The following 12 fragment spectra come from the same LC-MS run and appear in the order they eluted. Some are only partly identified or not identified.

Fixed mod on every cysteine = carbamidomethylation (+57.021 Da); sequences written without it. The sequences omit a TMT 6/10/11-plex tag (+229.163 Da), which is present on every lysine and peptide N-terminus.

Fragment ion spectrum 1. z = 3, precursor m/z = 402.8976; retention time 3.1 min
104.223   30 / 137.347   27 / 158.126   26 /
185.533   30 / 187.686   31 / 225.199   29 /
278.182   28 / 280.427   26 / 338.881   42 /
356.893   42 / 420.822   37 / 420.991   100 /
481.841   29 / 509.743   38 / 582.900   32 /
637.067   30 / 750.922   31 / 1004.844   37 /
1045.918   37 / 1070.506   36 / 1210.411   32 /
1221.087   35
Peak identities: nothing assigned
ID: no confident match

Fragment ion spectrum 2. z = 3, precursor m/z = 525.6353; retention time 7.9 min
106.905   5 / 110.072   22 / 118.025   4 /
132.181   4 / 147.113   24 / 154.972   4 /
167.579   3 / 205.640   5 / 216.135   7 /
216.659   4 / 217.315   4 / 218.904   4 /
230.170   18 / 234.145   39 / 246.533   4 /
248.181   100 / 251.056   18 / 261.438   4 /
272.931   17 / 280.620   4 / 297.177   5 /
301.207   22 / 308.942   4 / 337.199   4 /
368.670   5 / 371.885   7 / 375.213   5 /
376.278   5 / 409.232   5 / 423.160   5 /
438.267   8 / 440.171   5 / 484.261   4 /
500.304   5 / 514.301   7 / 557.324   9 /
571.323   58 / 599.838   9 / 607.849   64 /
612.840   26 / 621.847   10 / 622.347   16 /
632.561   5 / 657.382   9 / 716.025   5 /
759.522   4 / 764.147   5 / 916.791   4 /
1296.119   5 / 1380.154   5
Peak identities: nothing assigned
ID: no reliable match

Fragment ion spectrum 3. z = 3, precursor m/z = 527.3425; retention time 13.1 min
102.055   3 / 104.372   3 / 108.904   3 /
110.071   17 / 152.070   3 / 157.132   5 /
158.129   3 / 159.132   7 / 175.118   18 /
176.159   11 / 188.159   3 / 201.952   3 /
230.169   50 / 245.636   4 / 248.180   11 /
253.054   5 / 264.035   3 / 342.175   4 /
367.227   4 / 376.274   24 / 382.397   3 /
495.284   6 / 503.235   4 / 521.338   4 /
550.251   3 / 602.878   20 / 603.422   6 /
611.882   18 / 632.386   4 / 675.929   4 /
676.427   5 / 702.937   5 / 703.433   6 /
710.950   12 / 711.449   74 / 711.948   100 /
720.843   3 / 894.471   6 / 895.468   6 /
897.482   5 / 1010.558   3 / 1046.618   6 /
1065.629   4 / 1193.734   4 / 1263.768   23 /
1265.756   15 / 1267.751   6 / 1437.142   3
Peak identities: nothing assigned
ID: unknown

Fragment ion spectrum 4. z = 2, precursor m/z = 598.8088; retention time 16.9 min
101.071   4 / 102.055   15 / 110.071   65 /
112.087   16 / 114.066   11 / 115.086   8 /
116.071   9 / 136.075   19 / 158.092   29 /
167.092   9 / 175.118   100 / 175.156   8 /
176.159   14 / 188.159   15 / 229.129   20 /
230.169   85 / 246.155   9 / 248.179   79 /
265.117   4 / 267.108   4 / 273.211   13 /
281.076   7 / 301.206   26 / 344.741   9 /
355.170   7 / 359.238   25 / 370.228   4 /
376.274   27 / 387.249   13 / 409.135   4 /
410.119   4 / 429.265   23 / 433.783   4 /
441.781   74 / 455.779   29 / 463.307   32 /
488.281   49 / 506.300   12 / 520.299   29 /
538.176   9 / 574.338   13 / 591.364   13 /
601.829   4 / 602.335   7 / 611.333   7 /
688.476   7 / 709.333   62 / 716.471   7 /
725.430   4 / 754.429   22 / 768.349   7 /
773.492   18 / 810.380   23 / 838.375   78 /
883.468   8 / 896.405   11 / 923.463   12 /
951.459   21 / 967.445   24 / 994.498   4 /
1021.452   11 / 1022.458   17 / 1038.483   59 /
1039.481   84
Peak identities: 175.118 (y1 +R); 246.155 (y2 +A); 359.238 (y3 +L); 488.281 (y4 +E); 709.333 (b5); 838.375 (b6 +E); 951.459 (b7 +L); 158.092 (y1-NH3); 229.129 (y2-NH3); 810.380 (a6); 923.463 (a7); 102.055 (imm(E)); 112.087 (imm(R-NH3)); 136.075 (imm(Y)); 230.169 (cleaved tag)
ID: GGSDYELAR, 0.45

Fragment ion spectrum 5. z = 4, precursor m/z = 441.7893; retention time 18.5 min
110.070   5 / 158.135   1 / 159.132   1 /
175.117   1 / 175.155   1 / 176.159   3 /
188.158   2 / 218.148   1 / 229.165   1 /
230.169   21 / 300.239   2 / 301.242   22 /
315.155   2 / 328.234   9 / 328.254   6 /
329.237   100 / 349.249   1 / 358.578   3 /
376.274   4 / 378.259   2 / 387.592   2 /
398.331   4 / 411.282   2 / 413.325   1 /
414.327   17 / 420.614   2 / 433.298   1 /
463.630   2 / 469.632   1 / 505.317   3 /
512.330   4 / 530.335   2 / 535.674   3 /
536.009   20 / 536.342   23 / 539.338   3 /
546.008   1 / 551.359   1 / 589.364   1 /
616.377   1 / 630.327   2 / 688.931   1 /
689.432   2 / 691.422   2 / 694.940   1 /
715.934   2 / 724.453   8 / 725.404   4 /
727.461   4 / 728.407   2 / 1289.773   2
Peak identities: 376.274 (y1 +K); 505.317 (y2 +E); 691.422 (y4 +SV); 589.364 (y6^2+ +KE); 358.578 (b3^3+ +KKE); 387.592 (b4^3+ +S); 420.614 (b5^3+ +V); 694.940 (b6^2+ +E); 463.630 (b6^3+); 230.169 (cleaved tag)
ID: KKESVEK, 0.65

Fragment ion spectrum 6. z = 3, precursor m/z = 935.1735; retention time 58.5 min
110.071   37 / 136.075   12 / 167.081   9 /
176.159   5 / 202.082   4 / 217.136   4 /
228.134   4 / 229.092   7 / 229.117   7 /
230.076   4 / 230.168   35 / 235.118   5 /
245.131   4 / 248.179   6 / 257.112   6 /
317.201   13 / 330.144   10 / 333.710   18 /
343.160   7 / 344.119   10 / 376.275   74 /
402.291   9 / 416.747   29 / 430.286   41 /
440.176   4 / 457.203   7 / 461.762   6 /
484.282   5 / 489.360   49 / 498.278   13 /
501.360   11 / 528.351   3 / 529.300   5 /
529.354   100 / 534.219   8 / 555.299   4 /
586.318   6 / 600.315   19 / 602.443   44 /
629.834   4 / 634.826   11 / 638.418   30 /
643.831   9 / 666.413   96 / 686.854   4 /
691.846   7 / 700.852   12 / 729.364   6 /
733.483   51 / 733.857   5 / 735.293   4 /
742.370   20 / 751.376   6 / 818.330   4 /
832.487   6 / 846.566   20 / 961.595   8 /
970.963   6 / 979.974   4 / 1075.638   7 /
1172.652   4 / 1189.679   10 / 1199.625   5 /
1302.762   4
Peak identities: nothing assigned
ID: unidentified

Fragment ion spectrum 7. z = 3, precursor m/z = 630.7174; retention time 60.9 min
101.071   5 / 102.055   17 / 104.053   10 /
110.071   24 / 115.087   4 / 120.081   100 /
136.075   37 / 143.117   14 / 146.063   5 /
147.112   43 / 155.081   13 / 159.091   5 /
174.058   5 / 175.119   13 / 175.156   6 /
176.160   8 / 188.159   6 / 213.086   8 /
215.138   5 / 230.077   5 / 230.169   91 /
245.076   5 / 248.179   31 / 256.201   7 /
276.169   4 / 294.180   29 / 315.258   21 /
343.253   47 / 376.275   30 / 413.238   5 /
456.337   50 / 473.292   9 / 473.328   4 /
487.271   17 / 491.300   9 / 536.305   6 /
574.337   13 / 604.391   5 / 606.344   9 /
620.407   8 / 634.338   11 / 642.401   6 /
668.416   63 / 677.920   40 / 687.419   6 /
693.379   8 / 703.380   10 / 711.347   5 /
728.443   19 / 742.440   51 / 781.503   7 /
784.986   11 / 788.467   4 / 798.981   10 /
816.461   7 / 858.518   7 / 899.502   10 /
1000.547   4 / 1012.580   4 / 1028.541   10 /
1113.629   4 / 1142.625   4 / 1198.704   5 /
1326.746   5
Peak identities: nothing assigned
ID: none found

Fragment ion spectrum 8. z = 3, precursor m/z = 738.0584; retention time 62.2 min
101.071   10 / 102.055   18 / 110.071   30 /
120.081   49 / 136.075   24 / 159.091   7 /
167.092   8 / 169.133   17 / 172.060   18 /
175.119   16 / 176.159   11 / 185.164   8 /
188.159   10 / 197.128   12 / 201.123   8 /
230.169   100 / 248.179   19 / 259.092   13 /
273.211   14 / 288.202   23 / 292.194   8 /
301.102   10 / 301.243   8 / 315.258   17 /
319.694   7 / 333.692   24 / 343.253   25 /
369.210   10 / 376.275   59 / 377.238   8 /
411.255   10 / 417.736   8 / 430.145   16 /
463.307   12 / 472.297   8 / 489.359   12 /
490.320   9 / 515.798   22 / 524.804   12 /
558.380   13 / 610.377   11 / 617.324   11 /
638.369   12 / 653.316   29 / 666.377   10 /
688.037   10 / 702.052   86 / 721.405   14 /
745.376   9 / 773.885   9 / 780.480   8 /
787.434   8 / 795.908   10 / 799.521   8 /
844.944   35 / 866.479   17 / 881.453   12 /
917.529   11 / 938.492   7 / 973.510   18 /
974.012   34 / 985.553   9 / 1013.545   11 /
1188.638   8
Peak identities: nothing assigned
ID: no peptide assigned

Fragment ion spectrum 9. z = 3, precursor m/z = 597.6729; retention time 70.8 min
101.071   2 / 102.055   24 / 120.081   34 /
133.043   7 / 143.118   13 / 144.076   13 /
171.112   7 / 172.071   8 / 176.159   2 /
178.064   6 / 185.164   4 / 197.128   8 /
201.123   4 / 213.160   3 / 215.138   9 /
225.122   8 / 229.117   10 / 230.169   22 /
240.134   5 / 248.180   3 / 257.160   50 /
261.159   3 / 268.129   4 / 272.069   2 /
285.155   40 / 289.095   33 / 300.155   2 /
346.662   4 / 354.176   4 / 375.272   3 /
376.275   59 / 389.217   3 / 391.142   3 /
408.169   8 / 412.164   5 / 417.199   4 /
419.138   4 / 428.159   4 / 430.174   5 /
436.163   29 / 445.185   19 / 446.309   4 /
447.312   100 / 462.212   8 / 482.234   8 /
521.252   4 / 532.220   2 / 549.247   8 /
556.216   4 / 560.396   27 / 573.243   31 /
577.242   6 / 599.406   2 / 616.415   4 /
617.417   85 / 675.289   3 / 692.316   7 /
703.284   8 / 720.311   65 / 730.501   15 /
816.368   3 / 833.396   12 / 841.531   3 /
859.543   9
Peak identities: nothing assigned
ID: none found

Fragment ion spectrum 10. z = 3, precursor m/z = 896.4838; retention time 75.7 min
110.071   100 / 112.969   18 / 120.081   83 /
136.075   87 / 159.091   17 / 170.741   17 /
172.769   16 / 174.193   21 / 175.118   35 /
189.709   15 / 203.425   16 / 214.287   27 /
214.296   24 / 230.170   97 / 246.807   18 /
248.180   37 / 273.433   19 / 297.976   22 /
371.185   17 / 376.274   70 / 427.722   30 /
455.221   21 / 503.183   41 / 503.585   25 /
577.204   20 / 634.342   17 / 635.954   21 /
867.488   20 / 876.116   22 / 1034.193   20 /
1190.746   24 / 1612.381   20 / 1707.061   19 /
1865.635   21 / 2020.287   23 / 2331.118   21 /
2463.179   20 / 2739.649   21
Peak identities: nothing assigned
ID: unassigned

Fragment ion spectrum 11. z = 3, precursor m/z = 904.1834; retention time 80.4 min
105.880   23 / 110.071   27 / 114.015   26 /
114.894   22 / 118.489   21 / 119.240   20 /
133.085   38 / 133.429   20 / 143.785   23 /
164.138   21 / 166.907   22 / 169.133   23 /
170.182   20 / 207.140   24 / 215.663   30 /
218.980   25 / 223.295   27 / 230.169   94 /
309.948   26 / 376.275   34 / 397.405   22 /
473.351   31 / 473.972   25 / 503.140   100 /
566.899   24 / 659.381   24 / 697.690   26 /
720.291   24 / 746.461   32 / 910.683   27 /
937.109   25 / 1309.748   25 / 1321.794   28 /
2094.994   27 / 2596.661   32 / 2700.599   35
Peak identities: nothing assigned
ID: no confident match

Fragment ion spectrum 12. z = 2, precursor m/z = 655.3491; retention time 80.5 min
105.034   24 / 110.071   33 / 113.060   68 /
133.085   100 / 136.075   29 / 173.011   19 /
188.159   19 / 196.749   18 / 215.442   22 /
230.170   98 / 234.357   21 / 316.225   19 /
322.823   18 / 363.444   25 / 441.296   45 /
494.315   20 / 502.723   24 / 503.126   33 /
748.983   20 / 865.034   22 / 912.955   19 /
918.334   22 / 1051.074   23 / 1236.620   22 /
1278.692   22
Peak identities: nothing assigned
ID: no confident match

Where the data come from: Species of origin: Homo sapiens. Cells lysed in RapiGest/HEPES, reduced (DTT), alkylated (iodoacetamide), two-step trypsin digestion, iST desalting, TMT-10plex labelling, high-pH reversed-phase fractionation; nanoLC C18 on Q Exactive Plus, DDA top-10. Sample details: strain: A549; material: cells; time: 3 days after transfection; medium: DMEM with 10% fetal calf serum; mixed conditions: siControl and siKMT9alpha knock-down, 4 replicates each. Enzyme: trypsin. Fragmentation mode: HCD.